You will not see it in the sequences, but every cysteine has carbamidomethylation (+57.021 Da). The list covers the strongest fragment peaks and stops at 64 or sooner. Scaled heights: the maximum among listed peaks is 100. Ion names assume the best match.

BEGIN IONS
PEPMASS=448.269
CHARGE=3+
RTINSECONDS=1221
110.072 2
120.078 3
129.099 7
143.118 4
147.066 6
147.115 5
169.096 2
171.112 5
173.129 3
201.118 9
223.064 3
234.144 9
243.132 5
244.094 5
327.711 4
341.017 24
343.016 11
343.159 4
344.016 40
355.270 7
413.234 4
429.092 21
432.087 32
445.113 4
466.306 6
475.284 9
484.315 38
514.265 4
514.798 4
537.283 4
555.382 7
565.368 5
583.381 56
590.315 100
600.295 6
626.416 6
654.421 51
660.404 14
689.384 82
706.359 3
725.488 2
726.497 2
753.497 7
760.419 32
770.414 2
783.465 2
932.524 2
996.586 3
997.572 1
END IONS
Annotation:
VA-CO internal 143.12
y1 147.12
VA internal 171.11
y2 234.14
LE internal 243.13
DQ internal 244.09
b6^2+ 327.71
VDQ internal 343.16
b3 355.27
b4-H2O 466.31
y4 475.28
b4 484.32
b5-H2O 565.37
b5 583.38
y5 590.32
b6 654.42
y6 689.38
a7 725.49
b7 753.50
y7 760.42
b9 996.59
Top hit: KLLEVAVDQLSK
Assignment confidence: 99%
PTMs: none
Calculated mass: 1341.7868 Da
Matched intensity: 66%
Cleavages seen: 9 of 11
Measured neutral mass: 1341.785 Da

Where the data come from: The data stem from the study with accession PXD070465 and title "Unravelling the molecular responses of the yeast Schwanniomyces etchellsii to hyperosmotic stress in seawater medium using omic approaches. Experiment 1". The sample: organism: Schwanniomyces etchellsii; strain: CECT 11406; material: yeast cells. The peptides result from digestion with trypsin. Data were collected on TripleTOF 6600+.